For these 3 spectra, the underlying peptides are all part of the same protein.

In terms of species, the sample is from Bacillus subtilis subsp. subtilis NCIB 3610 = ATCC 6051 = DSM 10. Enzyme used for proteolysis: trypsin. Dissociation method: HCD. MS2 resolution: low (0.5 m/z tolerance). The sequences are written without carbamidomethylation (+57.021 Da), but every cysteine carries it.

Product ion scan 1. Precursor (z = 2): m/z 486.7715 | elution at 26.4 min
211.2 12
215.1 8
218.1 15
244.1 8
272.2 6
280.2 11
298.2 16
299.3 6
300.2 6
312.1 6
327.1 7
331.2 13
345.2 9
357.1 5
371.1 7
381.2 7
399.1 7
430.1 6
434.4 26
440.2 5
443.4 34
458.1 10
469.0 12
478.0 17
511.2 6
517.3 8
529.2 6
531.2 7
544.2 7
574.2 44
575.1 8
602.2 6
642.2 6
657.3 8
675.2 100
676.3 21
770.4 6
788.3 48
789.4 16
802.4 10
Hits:
- SPLTGGELAK | secure, 99%
Interpreted peaks: 675.2 [y7], 788.3 [y8], 574.2 [y6], 443.4 [y9 2+], 434.4 [y9-H2O 2+], 676.3 [y7 isotope], 478.0 [prec-H2O 2+], 298.2 [b3], 789.4 [y8 isotope], 218.1 [y2], 331.2 [y3], 280.2 [b3-H2O], 575.1 [y6 isotope], 657.3 [y7-H2O], 517.3 [y5], 399.1 [b4], 381.2 [b4-H2O], 371.1 [a4], 642.2 [b7], 770.4 [y8-H2O]

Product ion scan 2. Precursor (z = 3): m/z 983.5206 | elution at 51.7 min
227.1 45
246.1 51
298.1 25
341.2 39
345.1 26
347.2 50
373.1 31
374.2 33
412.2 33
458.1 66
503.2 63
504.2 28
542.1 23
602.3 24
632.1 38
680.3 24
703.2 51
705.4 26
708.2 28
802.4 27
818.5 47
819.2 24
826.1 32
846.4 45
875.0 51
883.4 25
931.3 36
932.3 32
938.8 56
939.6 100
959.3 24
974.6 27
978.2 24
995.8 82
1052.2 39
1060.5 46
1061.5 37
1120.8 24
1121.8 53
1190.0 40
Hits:
- IIACLHGPERTEEELQLIVDEGVTVK | secure, 99%
Interpreted peaks: 995.8 [b17 2+], 458.1 [b4], 503.2 [y5], 938.8 [b16 2+], 875.0 [b15 2+], 246.1 [y2], 347.2 [y3], 818.5 [b14 2+], 846.4 [y8], 227.1 [b2], 1190.0 [y21 2+], 1052.2 [b18 2+], 632.1 [y6], 708.2 [b6], 504.2 [y5 isotope], 298.1 [b3], 680.3 [a6 or b12-H2O 2+], 959.3 [y9], 1120.8 [y20 2+]

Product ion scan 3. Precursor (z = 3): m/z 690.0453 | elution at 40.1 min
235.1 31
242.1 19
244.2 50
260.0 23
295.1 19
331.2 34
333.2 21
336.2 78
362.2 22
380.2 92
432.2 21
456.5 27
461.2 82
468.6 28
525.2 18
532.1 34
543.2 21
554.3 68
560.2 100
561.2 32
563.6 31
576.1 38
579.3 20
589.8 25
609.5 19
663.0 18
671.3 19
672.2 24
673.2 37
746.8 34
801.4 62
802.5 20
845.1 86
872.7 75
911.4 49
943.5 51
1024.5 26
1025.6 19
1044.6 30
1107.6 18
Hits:
- IEHPVYGDLTAAIQVGTRK | secure, 99%
Interpreted peaks: 560.2 [y5], 380.2 [b3], 845.1 [y16 2+], 461.2 [y4], 554.3 [b10-H2O 2+], 801.4 [y7], 943.5 [y9], 911.4 [b8], 746.8 [y14 2+], 561.2 [y5 isotope], 563.6 [b10 2+ or y16 3+], 1044.6 [y10], 456.5 [b8 2+], 1024.5 [b9], 589.8 [b11-H2O 2+], 362.2 [b3-H2O], 543.2 [y5-NH3], 579.3 [y11 2+], 802.5 [y7 isotope], 609.5 [y17 3+], 1025.6 [b9 isotope], 671.3 [y6-NH3], 1107.6 [b10-H2O]

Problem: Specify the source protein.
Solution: Transcription repressor NadR (nadR, P39667).

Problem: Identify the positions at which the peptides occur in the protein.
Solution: SPLTGGELAK (25-34), IIACLHGPERTEEELQLIVDEGVTVK (80-105), IEHPVYGDLTAAIQVGTRK (109-127).

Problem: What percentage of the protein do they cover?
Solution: The peptides cover 55 of the 180 residues, i.e. 31%.